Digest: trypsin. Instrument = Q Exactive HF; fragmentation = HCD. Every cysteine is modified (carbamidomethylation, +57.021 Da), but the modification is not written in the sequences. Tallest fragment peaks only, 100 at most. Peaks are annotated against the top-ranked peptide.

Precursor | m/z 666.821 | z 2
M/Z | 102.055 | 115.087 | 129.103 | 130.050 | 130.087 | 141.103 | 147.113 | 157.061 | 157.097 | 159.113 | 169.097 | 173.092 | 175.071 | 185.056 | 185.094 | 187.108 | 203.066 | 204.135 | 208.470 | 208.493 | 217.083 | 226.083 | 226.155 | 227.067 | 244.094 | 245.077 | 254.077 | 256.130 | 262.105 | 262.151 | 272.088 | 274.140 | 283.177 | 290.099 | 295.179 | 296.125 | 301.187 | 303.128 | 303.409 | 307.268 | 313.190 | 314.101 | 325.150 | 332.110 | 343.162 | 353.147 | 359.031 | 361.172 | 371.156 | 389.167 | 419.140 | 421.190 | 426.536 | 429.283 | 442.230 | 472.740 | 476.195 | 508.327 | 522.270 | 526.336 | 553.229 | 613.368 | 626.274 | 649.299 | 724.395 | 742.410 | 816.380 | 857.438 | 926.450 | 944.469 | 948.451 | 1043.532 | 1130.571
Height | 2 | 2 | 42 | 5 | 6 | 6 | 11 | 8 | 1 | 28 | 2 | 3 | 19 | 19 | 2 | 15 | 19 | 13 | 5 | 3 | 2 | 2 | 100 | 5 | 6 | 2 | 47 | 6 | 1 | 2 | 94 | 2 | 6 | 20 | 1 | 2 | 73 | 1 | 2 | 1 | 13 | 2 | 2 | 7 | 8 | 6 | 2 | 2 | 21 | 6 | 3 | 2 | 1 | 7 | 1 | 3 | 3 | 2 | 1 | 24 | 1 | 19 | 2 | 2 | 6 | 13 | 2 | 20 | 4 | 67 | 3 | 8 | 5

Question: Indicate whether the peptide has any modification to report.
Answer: No modifications to list.

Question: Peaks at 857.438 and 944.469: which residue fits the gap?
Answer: Difference 87.031, in line with serine (S) (residue mass 87.032).

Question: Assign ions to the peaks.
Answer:
- y1 +K, 147.113
- y2 +G, 204.135
- y3 +P, 301.187
- y4 +K, 429.283
- y5 +P, 526.336
- y6 +S, 613.368
- y7 +E, 742.410
- y8 +D, 857.438
- y9 +S, 944.469
- y9^2+, 472.740
- y10 +V, 1043.532
- y10^2+, 522.270
- y11 +S, 1130.571
- b2 +DS, 203.066
- b3 +S, 290.099
- b4 +V, 389.167
- b5 +S, 476.195
- y1-H2O, 129.103
- y1-NH3, 130.087
- y2-NH3, 187.108
- y3-H2O, 283.177
- y7-H2O, 724.395
- y9-H2O, 926.450
- b2-H2O, 185.056
- b3-H2O, 272.088
- b4-H2O, 371.156
- a2, 175.071
- a3, 262.105
- a4, 361.172
- int(SP-CO), 157.097
- int(SP), 185.094
- int(ES), 217.083
- int(PK), 226.155
- int(DE-H2O), 227.067
- int(DE), 245.077
- int(SSV-H2O), 256.130
- int(SSV), 274.140
- int(SPK-H2O), 295.179
- int(SPK), 313.190
- int(SDE-H2O), 314.101
- int(SDE), 332.110
- int(SDES), 419.140
- int(ESPK), 442.230
- Imm-E, 102.055

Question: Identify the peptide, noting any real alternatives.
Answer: DSSVSDESPKPGK 99%

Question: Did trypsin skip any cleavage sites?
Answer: No missed sites.

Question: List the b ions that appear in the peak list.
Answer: b2, b3, b4 and b5.